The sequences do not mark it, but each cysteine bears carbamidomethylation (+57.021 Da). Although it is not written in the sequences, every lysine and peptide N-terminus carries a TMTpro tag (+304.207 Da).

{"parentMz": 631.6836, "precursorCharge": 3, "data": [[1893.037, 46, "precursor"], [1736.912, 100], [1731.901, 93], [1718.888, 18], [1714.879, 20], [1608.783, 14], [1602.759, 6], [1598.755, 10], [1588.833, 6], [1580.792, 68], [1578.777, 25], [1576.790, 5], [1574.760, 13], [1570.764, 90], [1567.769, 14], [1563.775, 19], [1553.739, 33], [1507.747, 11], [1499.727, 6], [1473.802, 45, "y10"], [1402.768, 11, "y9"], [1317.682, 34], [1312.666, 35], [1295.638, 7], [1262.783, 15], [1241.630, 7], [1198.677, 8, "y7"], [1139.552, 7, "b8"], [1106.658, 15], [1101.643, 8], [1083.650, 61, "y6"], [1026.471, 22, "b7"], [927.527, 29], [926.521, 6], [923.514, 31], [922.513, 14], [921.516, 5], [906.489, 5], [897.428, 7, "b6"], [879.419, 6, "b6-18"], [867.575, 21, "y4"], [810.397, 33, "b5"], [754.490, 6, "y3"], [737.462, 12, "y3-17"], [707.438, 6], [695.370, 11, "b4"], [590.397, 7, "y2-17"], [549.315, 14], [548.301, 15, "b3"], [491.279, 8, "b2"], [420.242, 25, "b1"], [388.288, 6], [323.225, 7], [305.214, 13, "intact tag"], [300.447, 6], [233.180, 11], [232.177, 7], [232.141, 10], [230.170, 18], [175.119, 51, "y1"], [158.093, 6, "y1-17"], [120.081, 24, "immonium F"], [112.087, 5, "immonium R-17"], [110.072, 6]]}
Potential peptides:
  DAGFDSEIFKR: 0.99
Modifications: only the fixed ones | Molecular formula: C73[13C]14H135N17[15N]4O25 | Theoretical neutral mass: 1892.0289 Da | Mass error: +0.0 ppm | Share of listed intensity explained: 34% | Bonds covered: 9 of 10 | Taxon: Homo sapiens | Neutral mass: 1892.029 Da | Order taken from the database: F9-K10

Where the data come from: The sample was sourced from Homo sapiens. Heart tissue reduced/alkylated (TCEP, chloroacetamide), SP3 Lys-C/trypsin digestion, TiO2 then Fe-NTA phosphopeptide enrichment, TMTpro labelling, high-pH reversed-phase fractionation into 12 fractions, nanoLC C18 on Q Exactive HF-X, DDA top15 HCD. Protease used: trypsin. Mass spectrometer used: Q Exactive HF-X. Peaks come from MaxQuant's processed lists, in which most multiply charged fragments are given as 1+.